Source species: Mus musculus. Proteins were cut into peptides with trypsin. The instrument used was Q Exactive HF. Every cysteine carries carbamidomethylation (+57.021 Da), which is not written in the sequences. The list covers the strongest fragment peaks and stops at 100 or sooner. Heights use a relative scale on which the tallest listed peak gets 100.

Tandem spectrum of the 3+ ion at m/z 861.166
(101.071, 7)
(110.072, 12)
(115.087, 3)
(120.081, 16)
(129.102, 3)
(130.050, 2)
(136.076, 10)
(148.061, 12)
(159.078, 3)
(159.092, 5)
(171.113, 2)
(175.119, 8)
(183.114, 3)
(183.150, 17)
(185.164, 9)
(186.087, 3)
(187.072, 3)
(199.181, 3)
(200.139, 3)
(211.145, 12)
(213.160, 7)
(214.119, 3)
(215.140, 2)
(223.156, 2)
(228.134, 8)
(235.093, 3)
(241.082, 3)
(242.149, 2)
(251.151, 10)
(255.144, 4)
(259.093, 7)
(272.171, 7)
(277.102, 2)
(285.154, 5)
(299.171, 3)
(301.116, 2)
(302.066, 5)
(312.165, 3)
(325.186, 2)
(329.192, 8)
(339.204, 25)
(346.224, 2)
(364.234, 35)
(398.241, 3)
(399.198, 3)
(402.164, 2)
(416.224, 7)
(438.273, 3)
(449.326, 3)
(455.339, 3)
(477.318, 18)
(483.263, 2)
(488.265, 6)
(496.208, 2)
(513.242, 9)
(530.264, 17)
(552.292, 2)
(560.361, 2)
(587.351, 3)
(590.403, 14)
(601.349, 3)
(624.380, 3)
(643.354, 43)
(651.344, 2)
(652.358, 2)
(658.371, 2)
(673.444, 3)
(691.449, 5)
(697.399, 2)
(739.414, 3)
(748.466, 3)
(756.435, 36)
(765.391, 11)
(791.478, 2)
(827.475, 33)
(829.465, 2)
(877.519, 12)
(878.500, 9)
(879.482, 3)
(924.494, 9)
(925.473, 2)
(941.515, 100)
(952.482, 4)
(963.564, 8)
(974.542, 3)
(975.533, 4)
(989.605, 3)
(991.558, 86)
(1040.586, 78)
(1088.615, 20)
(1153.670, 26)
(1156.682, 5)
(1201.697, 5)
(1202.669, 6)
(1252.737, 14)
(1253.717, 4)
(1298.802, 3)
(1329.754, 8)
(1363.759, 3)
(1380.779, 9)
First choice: IIHLLTGENPLQVLVNAIINSGPR
Estimated confidence: firm
Modified residues: none; Formula: C116H197N33O33; Matched intensity: 83%; Bond coverage: 21 of 23; From protein: Small ribosomal subunit protein uS7 (Rps5, P97461); Protein positions: 99-122; Observed mass: 2580.476 Da; Order taken from the database: I1-H3
Peak annotations:
ion	m/z
y_1+ +R	175.119
y_2+ +P	272.171
y_3+ +G	329.192
y_4+ +S	416.224
y_5+ +N	530.264
y_6+ +I	643.354
y_7+ +I	756.435
y_8+ +A	827.475
y_9+ +N	941.515
y_10+ +V	1040.586
y_11+ +L	1153.670
y_12+ +V	1252.737
y_13+ +Q	1380.779
b_3+ +IIH	364.234
b_4+ +L	477.318
b_5+ +L	590.403
b_6+ +T	691.449
b_6++	346.224
b_7+ +G	748.466
b_8+ +E	877.519
b_9+ +N	991.558
b_10+ +P	1088.615
b_11+ +L	1201.697
b_11++	601.349
b_12+ +Q	1329.754
y_2-NH3+	255.144
y_3-NH3+	312.165
y_4-NH3+	399.198
y_5-NH3+	513.242
y_7-NH3+	739.414
y_9-NH3+	924.494
y_13-NH3+	1363.759
b_6-H2O+	673.444
b_9-NH3+	974.542
a_2+	199.181
a_4+	449.326
a_9+	963.564
TG internal	159.078
PL-CO internal	183.150
VL-CO internal	185.164
NA internal	186.087
GE internal	187.072
QV-CO internal	200.139
PL internal	211.145
VL internal	213.160
VN internal	214.119
LT internal	215.140
IH-CO internal	223.156
QV internal	228.134
LQ internal	242.149
IH internal	251.151
VNA internal	285.154
NAI internal	299.171
GEN internal	301.116
NPL internal	325.186
PLQ internal	339.204
LVNA internal	398.241
TGEN internal	402.164
PLQV internal	438.273
immonium Q	101.071
immonium H	110.072